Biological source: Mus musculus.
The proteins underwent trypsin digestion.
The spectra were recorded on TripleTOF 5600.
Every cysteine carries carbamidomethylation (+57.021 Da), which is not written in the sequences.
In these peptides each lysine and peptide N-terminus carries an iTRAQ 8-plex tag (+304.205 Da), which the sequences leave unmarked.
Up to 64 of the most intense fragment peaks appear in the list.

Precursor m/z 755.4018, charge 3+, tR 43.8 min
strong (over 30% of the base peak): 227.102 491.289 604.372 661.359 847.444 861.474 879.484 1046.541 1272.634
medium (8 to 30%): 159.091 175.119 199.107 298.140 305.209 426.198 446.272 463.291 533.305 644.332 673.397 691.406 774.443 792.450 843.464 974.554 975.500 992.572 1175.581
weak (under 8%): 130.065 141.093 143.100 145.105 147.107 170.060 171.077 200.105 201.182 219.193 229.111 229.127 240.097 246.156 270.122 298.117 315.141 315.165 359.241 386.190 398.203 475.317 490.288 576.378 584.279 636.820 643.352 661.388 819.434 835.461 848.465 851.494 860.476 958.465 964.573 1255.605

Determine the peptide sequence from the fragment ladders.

With a charge of 3+, the precursor at m/z 755.4018 amounts to 2263.184 Da as a neutral molecule.

y ladder, read from the C-terminal end, beginning with water plus a proton (19.018):
y1 175.119: +156.101 = R
y2 246.156: +71.037 = A
y3 359.241: +113.085 = L/I
y4 446.272: +87.031 = S
y5 533.305: +87.033 = S
y6 661.359: +128.054 = Q
y7 847.444: +186.085 = W
y8 975.500: +128.056 = Q
y9 1046.541: +71.041 = A
y10 1175.581: +129.040 = E
y11 1272.634: +97.053 = P
MH+ exceeds the last y ion by 991.56, corresponding to an unassigned stretch

b series | from N-terminus | start H+ (1.007):
b1 491.289: +490.282 = W with the terminal +304.21
b2 604.372: +113.083 = L/I
b3 691.406: +87.034 = S
b4 792.450: +101.044 = T
b5 879.484: +87.034 = S
b6 992.572: +113.088 = L/I

Answer: the peptide is WLSTSIPEAQWQSSLAR, with calculated mass 2263.190 Da. Telling L from I takes more than these masses.

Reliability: high, 99%
Identified fragments:
m/z 175.119: y1
m/z 246.156: y2
m/z 359.241: y3
m/z 446.272: y4
m/z 533.305: y5
m/z 661.359: y6
m/z 847.444: y7
m/z 975.500: y8
m/z 1046.541: y9
m/z 1175.581: y10
m/z 1272.634: y11
m/z 636.820: y11^2
m/z 491.289: b1
m/z 604.372: b2
m/z 691.406: b3
m/z 792.450: b4
m/z 879.484: b5
m/z 992.572: b6
m/z 229.127: y2-17
m/z 643.352: y6-18
m/z 644.332: y6-17
m/z 958.465: y8-17
m/z 1255.605: y11-17
m/z 673.397: b3-18
m/z 774.443: b4-18
m/z 861.474: b5-18
m/z 974.554: b6-18
m/z 463.291: a1
m/z 576.378: a2
m/z 851.494: a5
m/z 964.573: a6
m/z 199.107: int(PE-28)
m/z 200.105: int(AQ)
m/z 227.102: int(PE)
m/z 298.140: int(PEA)
m/z 426.198: int(PEAQ)
m/z 159.091: imm. W